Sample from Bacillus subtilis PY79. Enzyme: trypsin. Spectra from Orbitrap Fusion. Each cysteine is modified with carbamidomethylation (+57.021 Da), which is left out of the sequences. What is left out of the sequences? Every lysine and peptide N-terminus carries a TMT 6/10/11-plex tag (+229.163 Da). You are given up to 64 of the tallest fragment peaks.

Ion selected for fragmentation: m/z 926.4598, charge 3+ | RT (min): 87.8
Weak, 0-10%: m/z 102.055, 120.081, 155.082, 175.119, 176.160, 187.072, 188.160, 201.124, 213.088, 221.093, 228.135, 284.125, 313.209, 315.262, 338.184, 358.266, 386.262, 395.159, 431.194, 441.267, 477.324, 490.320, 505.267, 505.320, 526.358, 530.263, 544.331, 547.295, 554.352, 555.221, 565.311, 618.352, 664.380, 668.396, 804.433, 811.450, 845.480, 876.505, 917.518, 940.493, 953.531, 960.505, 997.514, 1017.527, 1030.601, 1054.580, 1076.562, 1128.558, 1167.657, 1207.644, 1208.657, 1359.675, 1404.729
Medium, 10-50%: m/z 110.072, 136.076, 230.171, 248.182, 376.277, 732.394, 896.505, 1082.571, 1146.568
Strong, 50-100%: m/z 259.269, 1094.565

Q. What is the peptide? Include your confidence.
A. {"M(+15.99)QLNLDGEYGGM(+15.99)LPGEFVNLYR": "probable, 90%"}

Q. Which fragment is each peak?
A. [(102.055, "imm(E)"), (120.081, "imm(F)"), (136.076, "imm(Y)"), (175.119, "y1"), (230.171, "tag ion"), (284.125, "int PGE"), (338.184, "y2"), (431.194, "int PGEF"), (441.267, "b2-64"), (505.267, "b2"), (530.263, "int PGEFV"), (554.352, "b3-64"), (565.311, "y4"), (618.352, "b3"), (664.380, "y5"), (668.396, "b4-64"), (732.394, "b4"), (811.450, "y6"), (845.480, "b5"), (896.505, "b6-64"), (940.493, "y7"), (953.531, "b7-64"), (960.505, "b6"), (997.514, "y8"), (1017.527, "b7"), (1076.562, "y9-18"), (1082.571, "b8-64"), (1094.565, "y9"), (1128.558, "b8-18"), (1146.568, "b8"), (1207.644, "y10"), (1208.657, "y10 isotope"), (1359.675, "b11-64"), (1404.729, "y13-64")]

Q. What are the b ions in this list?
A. b2, b3, b4, b5, b6, b7 and b8.